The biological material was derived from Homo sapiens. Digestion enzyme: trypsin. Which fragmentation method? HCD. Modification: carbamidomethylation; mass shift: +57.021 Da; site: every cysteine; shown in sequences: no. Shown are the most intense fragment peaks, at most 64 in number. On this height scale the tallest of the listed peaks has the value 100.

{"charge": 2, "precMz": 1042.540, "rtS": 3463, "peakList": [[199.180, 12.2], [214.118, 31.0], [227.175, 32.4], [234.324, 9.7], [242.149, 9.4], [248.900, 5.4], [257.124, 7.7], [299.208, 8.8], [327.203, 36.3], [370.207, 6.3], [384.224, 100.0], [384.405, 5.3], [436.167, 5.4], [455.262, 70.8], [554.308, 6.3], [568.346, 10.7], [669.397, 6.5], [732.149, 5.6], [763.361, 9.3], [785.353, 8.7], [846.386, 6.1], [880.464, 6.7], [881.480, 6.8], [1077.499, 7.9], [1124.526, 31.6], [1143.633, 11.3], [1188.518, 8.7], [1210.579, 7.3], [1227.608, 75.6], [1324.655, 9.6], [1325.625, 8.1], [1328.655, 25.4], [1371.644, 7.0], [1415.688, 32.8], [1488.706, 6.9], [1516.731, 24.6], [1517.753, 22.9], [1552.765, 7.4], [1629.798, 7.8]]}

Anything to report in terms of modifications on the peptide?
Yes, record carbamylation on the N-terminus.

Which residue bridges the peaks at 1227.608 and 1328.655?
The spacing comes out at 101.047. That corresponds to threonine (T), residue mass 101.048.

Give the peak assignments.
y4 554.308
y7 +PTQ 880.464
y10 +PYS 1227.608
y11 +T 1328.655
y12 +S 1415.688
y13 +T 1516.731
y14 +L 1629.798
b2 +[Carbamyl]-GL 214.118
b3 +L 327.203
b4 +G 384.224
b5 +A 455.262
b6 +L 568.346
b7 +T 669.397
y10-NH3 1210.579
a3 299.208
int(LL-CO) 199.180
int(LL) 227.175
int(LGA) 242.149

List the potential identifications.
[Carbamyl]-GLLGALTSTPYSPTQHLER [secure]

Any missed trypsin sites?
None were missed.

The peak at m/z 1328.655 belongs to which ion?
m/z 1328.655: y11, the last 11 residues (TPYSPTQHLER), charge 1+.

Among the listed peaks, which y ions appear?
y4, y7, y10, y11, y12, y13 and y14.

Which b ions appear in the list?
b2, b3, b4, b5, b6 and b7.